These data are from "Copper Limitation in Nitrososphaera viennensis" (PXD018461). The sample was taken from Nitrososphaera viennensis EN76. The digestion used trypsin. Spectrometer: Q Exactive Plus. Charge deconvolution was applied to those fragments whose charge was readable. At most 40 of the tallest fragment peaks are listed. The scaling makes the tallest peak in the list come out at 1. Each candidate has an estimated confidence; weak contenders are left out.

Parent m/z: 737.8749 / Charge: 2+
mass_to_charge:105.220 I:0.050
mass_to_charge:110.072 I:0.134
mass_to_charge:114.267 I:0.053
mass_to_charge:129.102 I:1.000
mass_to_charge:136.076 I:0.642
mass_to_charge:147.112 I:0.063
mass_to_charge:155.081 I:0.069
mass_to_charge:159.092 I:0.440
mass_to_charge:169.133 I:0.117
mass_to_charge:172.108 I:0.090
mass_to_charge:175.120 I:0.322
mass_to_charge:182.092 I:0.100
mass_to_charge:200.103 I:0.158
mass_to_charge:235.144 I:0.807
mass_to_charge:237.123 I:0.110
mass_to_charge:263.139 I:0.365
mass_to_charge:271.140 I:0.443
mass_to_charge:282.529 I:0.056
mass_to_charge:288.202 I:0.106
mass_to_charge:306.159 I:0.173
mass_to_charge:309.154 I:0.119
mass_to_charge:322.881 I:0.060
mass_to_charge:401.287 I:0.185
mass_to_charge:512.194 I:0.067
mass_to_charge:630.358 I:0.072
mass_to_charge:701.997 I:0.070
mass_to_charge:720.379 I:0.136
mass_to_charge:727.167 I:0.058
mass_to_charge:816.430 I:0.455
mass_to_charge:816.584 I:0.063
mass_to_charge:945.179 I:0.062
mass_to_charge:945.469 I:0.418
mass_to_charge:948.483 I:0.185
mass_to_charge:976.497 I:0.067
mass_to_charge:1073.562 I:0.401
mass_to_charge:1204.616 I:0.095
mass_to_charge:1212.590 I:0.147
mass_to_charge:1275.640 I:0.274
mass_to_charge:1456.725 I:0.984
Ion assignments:
- y1+ +R, 175.120
- y2+ +L, 288.202
- y3+ +L, 401.287
- y5+ +ND, 630.358
- y6+ +W, 816.430
- y7+ +E, 945.469
- y8+ +K, 1073.562
- y9+ +M, 1204.616
- y10+ +A, 1275.640
- b2+ +QA, 200.103
- b3+ +A, 271.140
- b2-H2O+, 182.092
- a2+, 172.108
- immonium W, 159.092
Best match: QAAMKEWNDLLR
Probability: 99%
Theoretical neutral mass: 1473.7398 Da
Mass error: -3.1 ppm
Intensity explained: 39%
Bonds covered: 9 of 11
Protein: Putative pyruvate dehydrogenase/ pyruvate oxidase (pox, A0A060HL06)
Residues: 341-352
Organism: Nitrososphaera viennensis
Neutral mass: 1473.735 Da
Order not shown by the fragments: Q1-A2, N8-D9